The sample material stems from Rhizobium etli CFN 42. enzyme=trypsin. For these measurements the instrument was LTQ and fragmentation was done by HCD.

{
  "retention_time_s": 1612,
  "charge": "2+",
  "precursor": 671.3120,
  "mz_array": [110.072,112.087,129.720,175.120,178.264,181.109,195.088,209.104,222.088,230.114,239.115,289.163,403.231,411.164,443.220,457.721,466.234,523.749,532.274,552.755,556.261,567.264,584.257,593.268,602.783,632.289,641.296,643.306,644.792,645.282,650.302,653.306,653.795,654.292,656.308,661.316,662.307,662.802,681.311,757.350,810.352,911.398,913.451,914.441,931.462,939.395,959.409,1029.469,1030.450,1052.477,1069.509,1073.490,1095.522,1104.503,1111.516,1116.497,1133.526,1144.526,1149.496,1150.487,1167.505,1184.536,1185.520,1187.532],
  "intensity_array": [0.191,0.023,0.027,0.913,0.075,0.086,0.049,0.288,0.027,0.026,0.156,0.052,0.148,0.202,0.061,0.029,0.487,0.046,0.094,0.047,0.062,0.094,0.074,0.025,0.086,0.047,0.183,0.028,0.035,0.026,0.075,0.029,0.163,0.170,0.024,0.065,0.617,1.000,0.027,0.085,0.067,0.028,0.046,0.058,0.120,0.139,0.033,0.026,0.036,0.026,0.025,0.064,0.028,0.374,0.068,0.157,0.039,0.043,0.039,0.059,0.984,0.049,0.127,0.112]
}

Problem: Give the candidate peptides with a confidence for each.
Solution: HASDNREELDR
ID confidence: 99%

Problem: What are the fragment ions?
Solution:
  110.07 immonium H
  112.09 immonium R-NH3
  175.12 y1
  181.11 a2
  209.10 b2
  403.23 y3
  411.16 b4
  457.72 y7-NH3²⁺
  466.23 y7²⁺
  523.75 y8²⁺
  532.27 y4
  567.26 y9²⁺
  584.26 b10²⁺
  602.78 y10²⁺
  643.31 y5-H2O
  661.32 y5
  662.31 p-H2O²⁺
  662.80 p-NH3²⁺
  681.31 b6
  810.35 b7
  911.40 a8
  913.45 y7-H2O
  914.44 y7-NH3
  931.46 y7
  939.40 b8
  1029.47 y8-NH3
  1052.48 b9
  1116.50 y9-NH3
  1133.53 y9
  1149.50 b10-H2O
  1150.49 b10-NH3
  1167.51 b10
  1187.53 y10-NH3